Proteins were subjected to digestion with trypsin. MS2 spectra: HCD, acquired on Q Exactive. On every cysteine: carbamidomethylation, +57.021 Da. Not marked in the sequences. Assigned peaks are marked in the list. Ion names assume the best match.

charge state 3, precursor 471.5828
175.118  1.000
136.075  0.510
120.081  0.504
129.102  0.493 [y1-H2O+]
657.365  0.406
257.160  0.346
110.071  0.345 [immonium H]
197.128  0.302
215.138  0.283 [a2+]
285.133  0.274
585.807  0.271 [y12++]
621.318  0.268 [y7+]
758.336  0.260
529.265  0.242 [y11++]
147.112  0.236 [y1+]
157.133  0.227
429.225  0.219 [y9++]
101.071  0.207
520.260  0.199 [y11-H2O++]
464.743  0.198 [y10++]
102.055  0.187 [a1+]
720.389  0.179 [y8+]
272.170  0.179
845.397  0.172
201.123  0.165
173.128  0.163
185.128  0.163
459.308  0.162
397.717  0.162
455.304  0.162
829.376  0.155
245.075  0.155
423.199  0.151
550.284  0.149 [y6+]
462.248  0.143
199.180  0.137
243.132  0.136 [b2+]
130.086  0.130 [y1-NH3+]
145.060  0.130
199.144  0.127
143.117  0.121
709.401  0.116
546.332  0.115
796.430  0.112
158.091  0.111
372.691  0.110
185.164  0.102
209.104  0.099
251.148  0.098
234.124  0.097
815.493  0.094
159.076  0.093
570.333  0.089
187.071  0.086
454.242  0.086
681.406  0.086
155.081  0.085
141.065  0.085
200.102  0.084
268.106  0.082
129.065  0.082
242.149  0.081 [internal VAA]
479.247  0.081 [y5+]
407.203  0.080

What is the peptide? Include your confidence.
- ELLEAHVAATGSSK - near certain, 99%

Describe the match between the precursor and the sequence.
The computed m/z is 471.5842; the error is therefore -2.9 ppm.